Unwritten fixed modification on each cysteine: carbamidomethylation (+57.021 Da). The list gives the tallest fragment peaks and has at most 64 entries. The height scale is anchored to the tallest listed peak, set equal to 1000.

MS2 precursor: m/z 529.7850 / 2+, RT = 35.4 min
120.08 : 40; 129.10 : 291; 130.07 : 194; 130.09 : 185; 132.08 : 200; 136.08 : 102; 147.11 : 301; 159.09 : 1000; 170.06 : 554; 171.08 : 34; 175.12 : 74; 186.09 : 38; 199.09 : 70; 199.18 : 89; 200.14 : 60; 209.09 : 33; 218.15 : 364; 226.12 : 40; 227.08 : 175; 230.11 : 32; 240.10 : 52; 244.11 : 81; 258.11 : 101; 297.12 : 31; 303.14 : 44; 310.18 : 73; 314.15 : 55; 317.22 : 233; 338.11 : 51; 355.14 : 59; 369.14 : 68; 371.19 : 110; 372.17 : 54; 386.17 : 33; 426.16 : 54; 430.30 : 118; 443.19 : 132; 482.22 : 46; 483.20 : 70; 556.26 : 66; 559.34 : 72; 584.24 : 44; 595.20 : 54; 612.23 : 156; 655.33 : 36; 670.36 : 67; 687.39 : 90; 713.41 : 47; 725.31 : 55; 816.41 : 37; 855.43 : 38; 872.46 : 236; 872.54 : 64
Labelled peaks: y1 at 147.11, y2 at 218.15, y3 at 317.22, y4 at 430.30, y5 at 559.34, b2 at 244.11, b3 at 372.17, y1-H2O at 129.10, y1-NH3 at 130.09, y2-H2O at 200.14, b3-NH3 at 355.14, b4-NH3 at 483.20, internal-GQ at 186.09, internal-QE-CO at 230.11, internal-QE-H2O at 240.10, internal-QE at 258.11, internal-GQQ at 314.15, internal-QEI at 371.19, internal-QQE at 386.17, internal-GQQE at 443.19, imm W at 159.09
Peptide call: WGQQEIVAK - 0.99
Calculated monoisotopic mass: 1057.5556 Da | Matched intensity: 54% | Source protein: Phosphatidylinositol 4,5-bisphosphate 3-kinase catalytic subunit gamma isoform (PIK3CG, P48736) | Species: Homo sapiens | Measured neutral mass: 1057.555 Da

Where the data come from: Sample: Homo sapiens. Recorded for this sample: clinical group: histologically normal; time: adult; material: CD8+ T cells; extract: basic reversed-phase peptide fractionation; method: basic reversed-phase fractionation, LTQ Orbitrap Elite; fraction: 03. The protease here was trypsin. Frag. method: HCD.